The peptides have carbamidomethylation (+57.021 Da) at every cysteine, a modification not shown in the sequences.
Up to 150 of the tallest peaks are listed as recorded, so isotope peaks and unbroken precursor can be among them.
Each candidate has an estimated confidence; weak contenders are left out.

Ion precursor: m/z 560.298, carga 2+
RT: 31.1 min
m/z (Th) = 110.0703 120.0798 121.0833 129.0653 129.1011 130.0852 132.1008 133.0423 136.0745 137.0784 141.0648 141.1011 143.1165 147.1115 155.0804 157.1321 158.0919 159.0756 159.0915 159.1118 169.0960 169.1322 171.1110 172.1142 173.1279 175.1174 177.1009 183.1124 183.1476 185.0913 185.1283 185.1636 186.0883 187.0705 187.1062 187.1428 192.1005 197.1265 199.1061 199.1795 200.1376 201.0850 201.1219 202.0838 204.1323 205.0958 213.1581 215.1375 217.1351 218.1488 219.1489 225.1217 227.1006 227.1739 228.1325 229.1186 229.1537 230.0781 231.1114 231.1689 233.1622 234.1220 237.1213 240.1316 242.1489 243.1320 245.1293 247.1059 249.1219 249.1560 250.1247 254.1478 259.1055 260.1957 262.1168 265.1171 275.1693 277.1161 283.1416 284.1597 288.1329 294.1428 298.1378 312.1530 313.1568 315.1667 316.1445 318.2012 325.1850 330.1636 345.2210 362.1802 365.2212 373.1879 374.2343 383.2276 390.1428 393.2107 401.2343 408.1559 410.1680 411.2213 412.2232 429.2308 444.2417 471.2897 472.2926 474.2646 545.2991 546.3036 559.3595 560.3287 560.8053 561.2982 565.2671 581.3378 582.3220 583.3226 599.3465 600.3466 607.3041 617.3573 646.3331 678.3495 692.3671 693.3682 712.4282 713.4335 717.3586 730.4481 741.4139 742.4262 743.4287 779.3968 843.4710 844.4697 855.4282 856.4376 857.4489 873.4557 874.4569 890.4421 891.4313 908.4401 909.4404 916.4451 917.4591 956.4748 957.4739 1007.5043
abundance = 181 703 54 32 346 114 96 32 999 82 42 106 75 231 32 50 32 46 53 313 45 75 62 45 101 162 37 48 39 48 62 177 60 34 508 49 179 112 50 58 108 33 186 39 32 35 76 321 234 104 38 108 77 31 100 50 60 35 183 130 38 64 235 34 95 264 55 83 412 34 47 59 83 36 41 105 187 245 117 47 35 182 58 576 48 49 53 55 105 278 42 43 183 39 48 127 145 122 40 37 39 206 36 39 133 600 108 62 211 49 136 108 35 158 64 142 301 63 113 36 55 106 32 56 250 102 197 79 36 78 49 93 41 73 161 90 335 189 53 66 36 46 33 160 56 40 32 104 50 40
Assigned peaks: 120.0798 is imm(F), 121.0833 is imm(F) isotope, 129.1011 is y1-H2O, 130.0852 is y1-NH3, 147.1115 is y1, 200.1376 is y2-H2O, 201.1219 is y2-NH3, 218.1488 is y2, 228.1325 is internal-VGA, 249.1219 is a2, 250.1247 is a2 isotope, 254.1478 is internal-PVG, 259.1055 is b2-H2O, 275.1693 is y3, 277.1161 is b2, 325.1850 is internal-QPV, 373.1879 is internal-MIQ, 374.2343 is y4, 390.1428 is b3-H2O, 408.1559 is b3, 471.2897 is y5, 472.2926 is y5 isotope, 582.3220 is y6-NH3, 583.3226 is y6-NH3 isotope, 599.3465 is y6, 600.3466 is y6 isotope, 712.4282 is y7, 713.4335 is y7 isotope, 843.4710 is y8, 844.4697 is y8 isotope
Best candidate: EFMIQPVGAK, secure, 99%
Modified residues: none | Intensity explained: 29% | Cleavages seen: 8 of 9 | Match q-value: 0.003 | Measured neutral mass: 1118.581 Da | Specificity: one end was not made by the enzyme

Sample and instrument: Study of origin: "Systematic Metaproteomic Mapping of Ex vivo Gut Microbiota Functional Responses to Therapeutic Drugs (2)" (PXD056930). Experimental condition: organism: human gut metagenome; material: feces (ex vivo cultured gut microbiota). Proteins were proteolysed with trypsin. Note that the data were acquired on Orbitrap Exploris 480 with HCD fragmentation.